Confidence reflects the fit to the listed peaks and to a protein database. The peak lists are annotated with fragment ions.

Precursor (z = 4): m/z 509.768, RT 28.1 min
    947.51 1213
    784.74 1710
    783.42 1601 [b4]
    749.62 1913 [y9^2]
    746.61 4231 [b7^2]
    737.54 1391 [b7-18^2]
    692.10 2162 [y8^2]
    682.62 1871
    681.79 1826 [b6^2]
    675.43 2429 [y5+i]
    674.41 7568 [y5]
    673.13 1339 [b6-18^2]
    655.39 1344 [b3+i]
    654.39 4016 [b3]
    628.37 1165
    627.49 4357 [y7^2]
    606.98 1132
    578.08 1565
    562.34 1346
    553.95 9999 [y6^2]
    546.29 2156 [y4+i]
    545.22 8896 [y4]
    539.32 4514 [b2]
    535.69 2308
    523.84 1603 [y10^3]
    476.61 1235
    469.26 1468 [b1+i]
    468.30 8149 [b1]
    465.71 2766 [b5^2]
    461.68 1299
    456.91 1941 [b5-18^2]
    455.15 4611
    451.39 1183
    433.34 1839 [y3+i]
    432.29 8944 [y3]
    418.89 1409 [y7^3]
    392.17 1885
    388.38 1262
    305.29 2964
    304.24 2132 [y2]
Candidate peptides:
  [iTRAQ8plex]-YADEM[Oxidation]K[iTRAQ8plex]EIQER [0.99]
Modifications: an iTRAQ 8-plex tag on the N-terminus, oxidation on M5 and an iTRAQ 8-plex tag on K6 | Molecular formula: C73[13C]14H142N22[15N]2O29S | Explained intensity: 77% | Bond coverage: 9 of 10 | Precursor neutral mass: 2035.043 Da

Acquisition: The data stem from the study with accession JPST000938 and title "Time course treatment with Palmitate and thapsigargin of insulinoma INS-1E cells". In terms of species, the sample is from Rattus rattus. Proteolytic enzyme: trypsin. Instrument: LTQ Orbitrap Velos, CID. Expect fragment mass errors of up to 0.5 m/z.